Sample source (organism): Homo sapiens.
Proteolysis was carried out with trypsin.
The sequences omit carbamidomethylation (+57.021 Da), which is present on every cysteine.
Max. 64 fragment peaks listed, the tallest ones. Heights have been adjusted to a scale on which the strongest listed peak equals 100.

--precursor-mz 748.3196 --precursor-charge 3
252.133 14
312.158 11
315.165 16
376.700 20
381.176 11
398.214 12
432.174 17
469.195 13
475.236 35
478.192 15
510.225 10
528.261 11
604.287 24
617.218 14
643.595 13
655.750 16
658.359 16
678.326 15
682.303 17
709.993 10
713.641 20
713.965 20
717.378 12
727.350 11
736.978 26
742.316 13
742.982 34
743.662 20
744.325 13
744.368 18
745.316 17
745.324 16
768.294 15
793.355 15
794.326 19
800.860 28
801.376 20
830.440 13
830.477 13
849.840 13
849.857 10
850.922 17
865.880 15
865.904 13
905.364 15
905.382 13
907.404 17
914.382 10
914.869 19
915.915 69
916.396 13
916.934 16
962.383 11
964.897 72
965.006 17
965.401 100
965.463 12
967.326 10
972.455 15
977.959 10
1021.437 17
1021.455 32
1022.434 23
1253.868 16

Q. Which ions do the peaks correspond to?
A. 315.165 b3 | 475.236 y3 | 604.287 y4 | 717.378 y5 | 727.350 b7-H3PO4 | 742.316 precursor-H2O+++ | 744.325 y12-H3PO4++ | 800.860 y13-H3PO4++ | 830.440 y6 | 849.857 y13++ | 905.364 y14-H2O++ | 914.382 y14++ | 915.915 y15-H3PO4++ | 964.897 y15++ | 965.401 y15++ iso1 | 972.455 y16-H3PO4++ | 1021.437 y16++

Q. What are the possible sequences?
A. NSITEIS[Phospho]DNEDDLLEYHR (99%)

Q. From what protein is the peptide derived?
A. Pleckstrin homology-like domain family B member 1 (PHLDB1, Q86UU1), residues 577 to 594.